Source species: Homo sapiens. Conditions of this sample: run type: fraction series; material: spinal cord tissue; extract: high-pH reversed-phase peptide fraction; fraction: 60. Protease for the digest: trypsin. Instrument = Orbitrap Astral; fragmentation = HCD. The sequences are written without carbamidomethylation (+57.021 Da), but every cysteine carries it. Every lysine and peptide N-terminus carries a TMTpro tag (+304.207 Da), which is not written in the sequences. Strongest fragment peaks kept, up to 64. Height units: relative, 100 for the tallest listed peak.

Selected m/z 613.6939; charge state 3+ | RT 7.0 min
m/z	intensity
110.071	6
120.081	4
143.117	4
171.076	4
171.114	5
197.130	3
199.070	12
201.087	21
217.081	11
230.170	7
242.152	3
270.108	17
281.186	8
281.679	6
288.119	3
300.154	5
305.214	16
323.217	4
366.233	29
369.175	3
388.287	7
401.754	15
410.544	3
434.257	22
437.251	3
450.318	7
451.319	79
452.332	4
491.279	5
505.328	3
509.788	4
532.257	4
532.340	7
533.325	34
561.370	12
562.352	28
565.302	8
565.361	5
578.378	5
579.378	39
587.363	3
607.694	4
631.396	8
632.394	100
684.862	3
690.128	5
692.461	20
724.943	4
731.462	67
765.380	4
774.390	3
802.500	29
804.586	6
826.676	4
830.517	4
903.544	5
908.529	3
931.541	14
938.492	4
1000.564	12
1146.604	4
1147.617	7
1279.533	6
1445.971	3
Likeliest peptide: EVVVAESELQK
Certainty: 99%
Modifications: only the fixed ones
Chemical formula: C69[13C]14H141N15[15N]4O26
Precursor error: -2.6 ppm
Matched intensity: 74%
Bond coverage: 9 of 10
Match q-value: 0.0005
Protein's organism: Homo sapiens
Annotated peaks:
- int. VA-CO, 143.117
- int. VA, 171.114
- int. ES-H2O, 199.070
- int. AE, 201.087
- int. ES, 217.081
- int. AES-H2O, 270.108
- y2-NH3^2+, 281.679
- int. AES, 288.119
- int. VAE, 300.154
- intact tag, 305.214
- b1, 434.257
- y1, 451.319
- a2, 505.328
- b2, 533.325
- y2-H2O, 561.370
- y2-NH3, 562.352
- y2, 579.378
- parent-H2O^3+, 607.694
- b3, 632.394
- y3, 692.461
- b4, 731.462
- b5, 802.500
- a6, 903.544
- y5, 908.529
- b6, 931.541
- b7-H2O, 1000.564
- b8, 1147.617